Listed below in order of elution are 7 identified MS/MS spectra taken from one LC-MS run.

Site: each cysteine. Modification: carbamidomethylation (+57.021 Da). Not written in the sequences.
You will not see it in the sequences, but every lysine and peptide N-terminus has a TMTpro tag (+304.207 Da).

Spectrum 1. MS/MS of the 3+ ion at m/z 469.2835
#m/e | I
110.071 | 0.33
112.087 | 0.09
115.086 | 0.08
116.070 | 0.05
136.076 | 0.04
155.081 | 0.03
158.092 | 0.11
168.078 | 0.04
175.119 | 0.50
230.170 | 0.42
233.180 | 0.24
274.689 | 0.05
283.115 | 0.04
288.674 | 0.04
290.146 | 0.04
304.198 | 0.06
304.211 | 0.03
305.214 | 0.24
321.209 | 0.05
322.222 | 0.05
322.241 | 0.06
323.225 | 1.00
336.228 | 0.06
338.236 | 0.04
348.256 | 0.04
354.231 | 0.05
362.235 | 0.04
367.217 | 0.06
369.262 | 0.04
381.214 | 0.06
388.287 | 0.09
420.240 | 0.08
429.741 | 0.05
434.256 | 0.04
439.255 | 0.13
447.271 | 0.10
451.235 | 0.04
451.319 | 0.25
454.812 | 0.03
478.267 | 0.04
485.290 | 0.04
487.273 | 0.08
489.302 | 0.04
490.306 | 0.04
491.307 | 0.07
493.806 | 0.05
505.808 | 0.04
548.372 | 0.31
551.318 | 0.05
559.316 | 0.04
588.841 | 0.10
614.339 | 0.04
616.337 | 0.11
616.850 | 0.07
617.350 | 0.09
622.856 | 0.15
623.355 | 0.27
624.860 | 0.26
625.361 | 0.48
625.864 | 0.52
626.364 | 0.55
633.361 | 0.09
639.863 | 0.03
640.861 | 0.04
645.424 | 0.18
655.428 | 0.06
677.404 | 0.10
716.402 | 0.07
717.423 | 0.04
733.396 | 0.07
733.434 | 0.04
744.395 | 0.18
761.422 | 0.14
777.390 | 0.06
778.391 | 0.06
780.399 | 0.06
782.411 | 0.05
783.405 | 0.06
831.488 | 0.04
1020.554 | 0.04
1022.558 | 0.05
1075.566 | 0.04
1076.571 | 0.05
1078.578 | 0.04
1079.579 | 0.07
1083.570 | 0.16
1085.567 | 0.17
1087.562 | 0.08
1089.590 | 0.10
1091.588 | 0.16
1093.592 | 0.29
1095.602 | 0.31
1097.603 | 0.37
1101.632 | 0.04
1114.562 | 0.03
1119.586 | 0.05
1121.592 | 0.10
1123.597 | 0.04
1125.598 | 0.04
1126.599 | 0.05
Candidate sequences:
#1 DRGQPPK: 90%
Error: -3.4 ppm
Explained intensity: 17%
Backbone bonds with an ion: 6 of 6
Residues whose order the peaks leave open: none
Peak identities:
112.087,immonium R-NH3
274.689,y2++
288.674,b2++
305.214,intact tag
381.214,b4++
420.240,b1+
429.741,b5++
451.319,y1+
478.267,b6++
485.290,y6-NH3++
493.806,y6++
548.372,y2+
559.316,b2-NH3+
616.337,b3-NH3+
633.361,b3+
645.424,y3+
744.395,b4-NH3+
761.422,b4+

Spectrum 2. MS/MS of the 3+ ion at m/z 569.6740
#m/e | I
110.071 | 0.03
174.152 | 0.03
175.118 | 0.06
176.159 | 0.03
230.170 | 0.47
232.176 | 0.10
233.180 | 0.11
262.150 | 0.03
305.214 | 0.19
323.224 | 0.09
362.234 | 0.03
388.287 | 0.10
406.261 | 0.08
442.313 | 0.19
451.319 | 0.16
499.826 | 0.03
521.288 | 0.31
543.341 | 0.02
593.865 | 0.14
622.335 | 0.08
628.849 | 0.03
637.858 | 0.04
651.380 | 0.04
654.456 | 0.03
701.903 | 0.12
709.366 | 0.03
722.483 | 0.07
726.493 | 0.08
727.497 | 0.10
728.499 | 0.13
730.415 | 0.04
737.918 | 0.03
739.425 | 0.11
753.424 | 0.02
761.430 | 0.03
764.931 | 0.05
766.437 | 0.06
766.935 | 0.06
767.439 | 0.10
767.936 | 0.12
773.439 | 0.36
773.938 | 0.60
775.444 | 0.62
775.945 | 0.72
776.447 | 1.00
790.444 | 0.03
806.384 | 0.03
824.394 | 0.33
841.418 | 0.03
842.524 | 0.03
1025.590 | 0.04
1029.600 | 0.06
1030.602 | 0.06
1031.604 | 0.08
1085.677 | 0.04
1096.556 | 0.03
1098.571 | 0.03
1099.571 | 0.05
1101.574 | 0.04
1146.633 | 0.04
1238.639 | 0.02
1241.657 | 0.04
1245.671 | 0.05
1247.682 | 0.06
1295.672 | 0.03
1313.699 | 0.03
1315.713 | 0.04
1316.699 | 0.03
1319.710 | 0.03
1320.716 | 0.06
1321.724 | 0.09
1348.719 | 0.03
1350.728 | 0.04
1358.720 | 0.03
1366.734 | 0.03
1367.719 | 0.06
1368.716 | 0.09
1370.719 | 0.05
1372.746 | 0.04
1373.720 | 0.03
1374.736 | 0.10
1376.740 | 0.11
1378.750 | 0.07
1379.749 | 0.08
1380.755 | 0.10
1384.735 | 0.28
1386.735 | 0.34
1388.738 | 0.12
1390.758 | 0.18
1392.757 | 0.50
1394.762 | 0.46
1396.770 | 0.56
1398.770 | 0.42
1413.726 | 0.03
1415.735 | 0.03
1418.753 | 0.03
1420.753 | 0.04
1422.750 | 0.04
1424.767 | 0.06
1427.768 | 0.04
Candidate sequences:
#1 TDTSDKK: 90%
Error: -1.8 ppm
Explained intensity: 14%
Backbone bonds with an ion: 6 of 6
Residues whose order the peaks leave open: none
Peak identities:
305.214,intact tag
406.261,b1+
442.313,y2++
451.319,y1+
499.826,y3++
521.288,b2+
543.341,y4++
593.865,y5++
622.335,b3+
628.849,b6++
651.380,y6++
709.366,b4+
806.384,b5-H2O+
824.394,b5+
1085.677,y4+

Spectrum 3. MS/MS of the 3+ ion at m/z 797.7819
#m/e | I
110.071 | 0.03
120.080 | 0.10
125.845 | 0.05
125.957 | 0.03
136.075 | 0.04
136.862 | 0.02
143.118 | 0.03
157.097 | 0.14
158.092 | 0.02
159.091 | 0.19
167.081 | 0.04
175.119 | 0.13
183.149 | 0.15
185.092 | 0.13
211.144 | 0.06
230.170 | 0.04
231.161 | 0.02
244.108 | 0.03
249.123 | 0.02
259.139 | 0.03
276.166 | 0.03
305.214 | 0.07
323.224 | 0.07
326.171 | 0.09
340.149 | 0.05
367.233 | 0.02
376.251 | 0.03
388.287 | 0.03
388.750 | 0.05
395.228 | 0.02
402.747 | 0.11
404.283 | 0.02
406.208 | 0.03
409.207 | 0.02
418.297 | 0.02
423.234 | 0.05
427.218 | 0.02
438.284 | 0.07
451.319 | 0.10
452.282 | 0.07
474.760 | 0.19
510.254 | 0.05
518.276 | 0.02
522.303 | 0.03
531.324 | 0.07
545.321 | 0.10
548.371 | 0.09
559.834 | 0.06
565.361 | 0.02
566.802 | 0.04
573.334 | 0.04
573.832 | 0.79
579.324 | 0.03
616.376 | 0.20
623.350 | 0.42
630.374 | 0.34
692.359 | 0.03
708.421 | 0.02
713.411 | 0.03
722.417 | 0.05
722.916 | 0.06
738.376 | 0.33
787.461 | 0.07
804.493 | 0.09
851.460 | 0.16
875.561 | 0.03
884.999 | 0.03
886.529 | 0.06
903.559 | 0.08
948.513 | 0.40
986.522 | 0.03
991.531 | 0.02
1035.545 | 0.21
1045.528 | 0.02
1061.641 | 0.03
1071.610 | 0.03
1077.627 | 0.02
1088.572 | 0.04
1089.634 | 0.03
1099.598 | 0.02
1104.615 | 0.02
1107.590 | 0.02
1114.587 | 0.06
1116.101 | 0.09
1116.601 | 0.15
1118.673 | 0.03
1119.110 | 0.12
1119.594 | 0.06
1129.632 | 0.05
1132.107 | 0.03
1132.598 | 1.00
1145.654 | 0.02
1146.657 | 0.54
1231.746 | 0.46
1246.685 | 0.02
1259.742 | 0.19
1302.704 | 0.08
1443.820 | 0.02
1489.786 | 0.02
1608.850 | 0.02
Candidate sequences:
#1 RITEVWGIPSPIDTVFTR: 99%
Error: -1.8 ppm
Explained intensity: 78%
Backbone bonds with an ion: 15 of 17
Residues whose order the peaks leave open: I2-E4
Peak identities:
120.080,immonium F
157.097,int PS-CO
158.092,y1-NH3+
159.091,immonium W
167.081,int PS-H2O
175.119,y1+
183.149,int IP-CO
185.092,int PS
211.144,int IP
231.161,b1++
244.108,int WG
249.123,int FT
259.139,y2-NH3+
276.166,y2+
305.214,intact tag
326.171,int PID
395.228,int IPSP
402.747,b4++
406.208,y3-NH3+
423.234,y3+
427.218,int PIDT
452.282,b5++
474.760,y8++
510.254,int PSPID
518.276,y9++
522.303,y4+
545.321,b6++
566.802,y10++
573.832,b7++
623.350,y5+
630.374,b8++
713.411,b10-H2O++
722.417,b10++
722.916,b10++ isotope
738.376,y6+
787.461,b4-NH3+
804.493,b4+
851.460,y7+
875.561,a5+
884.999,b13++
886.529,b5-NH3+
903.559,b5+
948.513,y8+
1035.545,y9+
1061.641,a6+
1089.634,b6+
1114.587,y10-H2O+
1129.632,b7-NH3+
1132.598,y10+
1146.657,b7+
1231.746,a8+
1259.742,b8+
1302.704,y12+
1443.820,b10+

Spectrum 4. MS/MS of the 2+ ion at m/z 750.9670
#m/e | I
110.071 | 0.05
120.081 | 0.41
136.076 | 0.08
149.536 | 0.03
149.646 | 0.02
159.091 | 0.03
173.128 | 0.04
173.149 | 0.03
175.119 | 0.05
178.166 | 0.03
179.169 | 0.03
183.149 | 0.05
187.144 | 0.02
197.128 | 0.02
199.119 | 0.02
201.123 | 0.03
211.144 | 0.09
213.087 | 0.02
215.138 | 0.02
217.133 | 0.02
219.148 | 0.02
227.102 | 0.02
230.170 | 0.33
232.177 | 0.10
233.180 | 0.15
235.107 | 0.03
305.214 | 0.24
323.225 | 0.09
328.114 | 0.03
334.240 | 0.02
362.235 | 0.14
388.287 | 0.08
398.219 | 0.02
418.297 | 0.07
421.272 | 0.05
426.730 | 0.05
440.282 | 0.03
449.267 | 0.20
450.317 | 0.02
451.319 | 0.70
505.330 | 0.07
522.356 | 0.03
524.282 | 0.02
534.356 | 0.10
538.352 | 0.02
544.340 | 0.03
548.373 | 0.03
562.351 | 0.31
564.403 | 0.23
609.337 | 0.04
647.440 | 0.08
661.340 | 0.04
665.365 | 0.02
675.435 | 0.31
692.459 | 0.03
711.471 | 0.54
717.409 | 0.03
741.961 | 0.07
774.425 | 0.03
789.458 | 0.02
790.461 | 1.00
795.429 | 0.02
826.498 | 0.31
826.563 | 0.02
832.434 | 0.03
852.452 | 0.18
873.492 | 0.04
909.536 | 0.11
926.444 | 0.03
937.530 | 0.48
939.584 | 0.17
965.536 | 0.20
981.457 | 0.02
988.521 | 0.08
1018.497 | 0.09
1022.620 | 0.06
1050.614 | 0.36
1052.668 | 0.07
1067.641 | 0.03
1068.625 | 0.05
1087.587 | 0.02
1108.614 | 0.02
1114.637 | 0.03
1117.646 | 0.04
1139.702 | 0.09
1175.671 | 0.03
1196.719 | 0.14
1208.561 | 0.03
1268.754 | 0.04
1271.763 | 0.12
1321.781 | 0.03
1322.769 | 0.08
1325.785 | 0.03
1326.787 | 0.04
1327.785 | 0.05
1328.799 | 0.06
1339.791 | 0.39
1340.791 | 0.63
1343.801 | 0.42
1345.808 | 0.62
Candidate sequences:
#1 GSLLDFLK: 99%
Error: -0.9 ppm
Explained intensity: 52%
Backbone bonds with an ion: 7 of 7
Residues whose order the peaks leave open: none
Peak identities:
120.081,immonium F
173.128,int SL-CO
201.123,int SL
305.214,intact tag
334.240,a1+
362.235,b1+
421.272,a2+
449.267,b2+
451.319,y1+
534.356,a3+
544.340,b3-H2O+
562.351,b3+
564.403,y2+
647.440,a4+
675.435,b4+
711.471,y3+
741.961,p-H2O++
790.461,b5+
826.498,y4+
909.536,a6+
937.530,b6+
939.584,y5+
1022.620,a7+
1050.614,b7+
1052.668,y6+
1139.702,y7+

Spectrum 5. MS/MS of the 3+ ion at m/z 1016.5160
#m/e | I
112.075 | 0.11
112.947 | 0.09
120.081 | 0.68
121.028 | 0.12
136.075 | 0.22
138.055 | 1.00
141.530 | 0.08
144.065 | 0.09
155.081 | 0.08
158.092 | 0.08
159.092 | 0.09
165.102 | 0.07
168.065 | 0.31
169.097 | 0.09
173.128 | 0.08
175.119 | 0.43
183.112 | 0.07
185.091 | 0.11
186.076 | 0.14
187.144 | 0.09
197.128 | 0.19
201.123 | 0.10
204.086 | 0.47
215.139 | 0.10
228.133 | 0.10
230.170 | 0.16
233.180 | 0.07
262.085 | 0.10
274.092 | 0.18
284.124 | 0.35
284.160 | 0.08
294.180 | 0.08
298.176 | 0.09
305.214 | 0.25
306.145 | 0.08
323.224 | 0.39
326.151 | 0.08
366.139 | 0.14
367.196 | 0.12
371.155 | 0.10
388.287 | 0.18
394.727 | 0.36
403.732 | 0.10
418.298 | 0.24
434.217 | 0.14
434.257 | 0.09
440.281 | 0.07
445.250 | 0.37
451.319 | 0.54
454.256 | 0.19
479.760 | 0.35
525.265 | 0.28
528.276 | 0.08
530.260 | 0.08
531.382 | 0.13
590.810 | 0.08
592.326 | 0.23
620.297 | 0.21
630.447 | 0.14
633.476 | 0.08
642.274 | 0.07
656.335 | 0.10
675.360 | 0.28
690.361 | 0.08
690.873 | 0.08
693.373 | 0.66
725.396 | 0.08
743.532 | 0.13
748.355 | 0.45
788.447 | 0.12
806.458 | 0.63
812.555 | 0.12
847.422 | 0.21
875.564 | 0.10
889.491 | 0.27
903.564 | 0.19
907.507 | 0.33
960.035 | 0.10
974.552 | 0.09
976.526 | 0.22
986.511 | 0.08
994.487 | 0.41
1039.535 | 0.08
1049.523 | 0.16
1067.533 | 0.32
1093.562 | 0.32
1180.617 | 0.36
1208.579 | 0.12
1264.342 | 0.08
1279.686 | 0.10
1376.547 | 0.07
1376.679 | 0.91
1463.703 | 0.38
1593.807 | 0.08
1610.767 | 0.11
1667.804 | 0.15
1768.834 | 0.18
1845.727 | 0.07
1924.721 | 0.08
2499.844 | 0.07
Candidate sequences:
#1 ESATITCLVTGFSPADVFVQWMQR: 99%
Error: +1.5 ppm
Explained intensity: 53%
Backbone bonds with an ion: 20 of 23
Residues whose order the peaks leave open: S2-A3, P14-A15, M22-Q23
Peak identities:
120.081,immonium F
158.092,y1-NH3+
159.092,immonium W
169.097,int PA
173.128,int VT-CO
175.119,y1+
183.112,int VT-H2O
185.091,int SP
187.144,int TI-CO
197.128,int TI-H2O
201.123,int VT
215.139,int TI
228.133,int VQ
262.085,int TC
284.124,int PAD
305.214,intact tag
306.145,int TGF
371.155,int SPAD
434.217,y3+
434.257,b1+
530.260,int PADVF
592.326,b3+
620.297,y4+
675.360,b4-H2O+
693.373,b4+
748.355,y5+
788.447,b5-H2O+
806.458,b5+
847.422,y6+
889.491,b6-H2O+
907.507,b6+
994.487,y7+
1039.535,a7+
1049.523,b7-H2O+
1067.533,b7+
1093.562,y8+
1180.617,b8+
1208.579,y9+
1279.686,b9+
1376.679,y11+
1463.703,y12+
1610.767,y13+
1667.804,y14+
1768.834,y15+

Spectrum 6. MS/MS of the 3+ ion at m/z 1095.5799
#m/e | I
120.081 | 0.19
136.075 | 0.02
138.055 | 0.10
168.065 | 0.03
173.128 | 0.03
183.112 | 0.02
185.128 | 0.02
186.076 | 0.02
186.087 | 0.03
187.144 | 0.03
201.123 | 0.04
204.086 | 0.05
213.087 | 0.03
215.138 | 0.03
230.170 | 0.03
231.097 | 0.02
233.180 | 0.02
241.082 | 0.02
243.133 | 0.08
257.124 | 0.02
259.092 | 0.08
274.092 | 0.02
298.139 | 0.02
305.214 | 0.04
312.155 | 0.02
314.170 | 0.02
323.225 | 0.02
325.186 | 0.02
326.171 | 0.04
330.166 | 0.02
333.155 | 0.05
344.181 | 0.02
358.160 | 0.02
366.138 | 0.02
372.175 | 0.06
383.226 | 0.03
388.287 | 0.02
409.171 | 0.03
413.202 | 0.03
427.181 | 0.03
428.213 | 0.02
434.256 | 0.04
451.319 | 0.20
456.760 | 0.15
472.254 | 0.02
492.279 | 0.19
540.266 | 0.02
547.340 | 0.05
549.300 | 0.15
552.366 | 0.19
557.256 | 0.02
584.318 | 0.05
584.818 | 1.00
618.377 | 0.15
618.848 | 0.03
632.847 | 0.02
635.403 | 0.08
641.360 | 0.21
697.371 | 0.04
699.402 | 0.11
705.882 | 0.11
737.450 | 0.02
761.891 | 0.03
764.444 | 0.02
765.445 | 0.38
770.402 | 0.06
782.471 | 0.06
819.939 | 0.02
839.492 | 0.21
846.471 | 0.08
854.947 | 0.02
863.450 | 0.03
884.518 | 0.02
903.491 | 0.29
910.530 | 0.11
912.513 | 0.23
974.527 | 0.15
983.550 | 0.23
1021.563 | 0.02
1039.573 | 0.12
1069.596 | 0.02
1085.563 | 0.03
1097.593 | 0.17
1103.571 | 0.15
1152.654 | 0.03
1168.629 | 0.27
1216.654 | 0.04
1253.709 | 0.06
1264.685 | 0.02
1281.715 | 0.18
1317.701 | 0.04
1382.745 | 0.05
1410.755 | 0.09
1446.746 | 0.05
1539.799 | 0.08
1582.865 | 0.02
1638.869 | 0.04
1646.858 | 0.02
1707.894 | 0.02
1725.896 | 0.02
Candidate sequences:
#1 ELAFFANALEEVSIETIEAGFM(ox)TK: 99%
Error: -0.1 ppm
Explained intensity: 65%
Backbone bonds with an ion: 23 of 23
Residues whose order the peaks leave open: none
Peak identities:
120.081,immonium F
173.128,int SI-CO
183.112,int SI-H2O
185.128,int LA
186.087,int AN
187.144,int TI-CO
201.123,int SI
213.087,int ET-H2O
215.138,int TI
231.097,int ET
241.082,int EE-H2O
243.133,int LE
257.124,int ANA
259.092,int EE
305.214,intact tag
312.155,int SIE-H2O
314.170,int ALE
326.171,int IET-H2O
330.166,int SIE
333.155,int FAN
344.181,int IET
358.160,int EEV
372.175,int LEE
428.213,int NALE
434.256,b1+
451.319,y1+
547.340,b2+
552.366,y2+
618.377,b3+
635.403,y3-CH4SO+
699.402,y3+
737.450,a4+
765.445,b4+
782.471,y4-CH4SO+
839.492,y5-CH4SO+
846.471,y4+
884.518,a5+
903.491,y5+
910.530,y6-CH4SO+
912.513,b5+
974.527,y6+
983.550,b6+
1039.573,y7-CH4SO+
1069.596,a7+
1085.563,y7-H2O+
1097.593,b7+
1103.571,y7+
1152.654,y8-CH4SO+
1168.629,b8+
1216.654,y8+
1253.709,y9-CH4SO+
1264.685,b9-NH3+
1281.715,b9+
1317.701,y9+
1382.745,y10-CH4SO+
1410.755,b10+
1446.746,y10+
1539.799,b11+
1582.865,y12-CH4SO+
1638.869,b12+
1646.858,y12+
1707.894,b13-H2O+
1725.896,b13+

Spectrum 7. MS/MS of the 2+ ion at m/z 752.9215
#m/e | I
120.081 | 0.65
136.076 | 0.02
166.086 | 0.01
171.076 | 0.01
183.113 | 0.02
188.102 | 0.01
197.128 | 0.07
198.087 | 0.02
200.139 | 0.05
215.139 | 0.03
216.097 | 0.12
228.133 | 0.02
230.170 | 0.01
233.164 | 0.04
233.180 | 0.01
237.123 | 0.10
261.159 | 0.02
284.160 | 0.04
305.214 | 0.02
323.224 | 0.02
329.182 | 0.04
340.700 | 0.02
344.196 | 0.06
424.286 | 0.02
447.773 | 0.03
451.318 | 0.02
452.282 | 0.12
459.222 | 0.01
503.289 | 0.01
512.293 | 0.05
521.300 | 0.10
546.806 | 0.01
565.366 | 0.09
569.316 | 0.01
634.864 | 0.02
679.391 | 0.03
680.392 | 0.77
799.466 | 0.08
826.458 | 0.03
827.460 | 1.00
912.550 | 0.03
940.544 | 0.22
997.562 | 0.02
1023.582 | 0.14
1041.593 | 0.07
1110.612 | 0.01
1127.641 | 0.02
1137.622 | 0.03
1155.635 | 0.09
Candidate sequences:
#1 FLDFITNIFA: 99%
Error: -0.9 ppm
Explained intensity: 87%
Backbone bonds with an ion: 8 of 9
Residues whose order the peaks leave open: F9-A10
Peak identities:
120.081,immonium F
188.102,int TN-CO
197.128,int IT-H2O
198.087,int TN-H2O
200.139,int NI-CO
215.139,int IT
216.097,int TN
228.133,int NI
233.164,int FI-CO
237.123,y2+
261.159,int FI
305.214,intact tag
329.182,int ITN
424.286,a1+
452.282,b1+
565.366,b2+
680.392,b3+
799.466,a4+
827.460,b4+
912.550,a5+
940.544,b5+
1023.582,b6-H2O+
1041.593,b6+
1127.641,a7+
1137.622,b7-H2O+
1155.635,b7+

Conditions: Derived from Homo sapiens. The protease here was trypsin. Instrument: Orbitrap Exploris 480 (fragmentation by HCD).